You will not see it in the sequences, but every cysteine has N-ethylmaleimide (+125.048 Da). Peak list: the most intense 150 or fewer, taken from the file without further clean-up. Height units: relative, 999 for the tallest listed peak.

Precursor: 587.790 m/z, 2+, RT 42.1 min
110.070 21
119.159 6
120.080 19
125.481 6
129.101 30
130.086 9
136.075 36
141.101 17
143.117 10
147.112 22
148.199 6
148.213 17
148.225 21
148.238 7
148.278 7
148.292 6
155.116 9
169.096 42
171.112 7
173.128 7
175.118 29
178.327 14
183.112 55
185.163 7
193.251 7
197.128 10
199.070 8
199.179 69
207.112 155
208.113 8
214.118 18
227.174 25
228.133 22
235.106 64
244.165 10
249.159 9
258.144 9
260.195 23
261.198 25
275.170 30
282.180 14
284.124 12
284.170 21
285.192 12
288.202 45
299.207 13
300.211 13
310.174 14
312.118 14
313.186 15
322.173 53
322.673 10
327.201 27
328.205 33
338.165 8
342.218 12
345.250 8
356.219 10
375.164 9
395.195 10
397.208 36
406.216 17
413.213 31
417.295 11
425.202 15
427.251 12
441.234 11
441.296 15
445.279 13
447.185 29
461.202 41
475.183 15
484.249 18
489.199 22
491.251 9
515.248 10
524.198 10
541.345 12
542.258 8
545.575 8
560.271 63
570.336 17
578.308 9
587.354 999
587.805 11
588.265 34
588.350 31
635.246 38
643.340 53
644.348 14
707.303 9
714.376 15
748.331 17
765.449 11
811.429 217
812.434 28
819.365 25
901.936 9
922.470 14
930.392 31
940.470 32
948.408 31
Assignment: SFEPAPEIER (prob. 95%)
Modifications: none | Theoretical neutral mass: 1173.5666 Da | Explained intensity: 24% | Observed mass: 1173.565 Da
Peaks accounted for:
* 120.080 = imm(F)
* 175.118 = y1
* 207.112 = a2
* 208.113 = a2 M+1
* 235.106 = b2
* 322.173 = y5^2
* 322.673 = y5^2 M+1
* 397.208 = y7-18^2
* 406.216 = y7^2
* 461.202 = b4
* 643.340 = y5
* 644.348 = y5 M+1
* 714.376 = y6
* 811.429 = y7
* 812.434 = y7 M+1
* 940.470 = y8

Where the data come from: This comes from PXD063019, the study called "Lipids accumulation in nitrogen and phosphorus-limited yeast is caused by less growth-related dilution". Species listed for the study: Yarrowia lipolytica and Rhodotorula toruloides. Recorded for this sample: strain: IFO0880; material: cells; method: label-free data-dependent acquisition, Orbitrap Fusion Lumos. The peptides come from proteins digested with trypsin. Acquired with HCD fragmentation.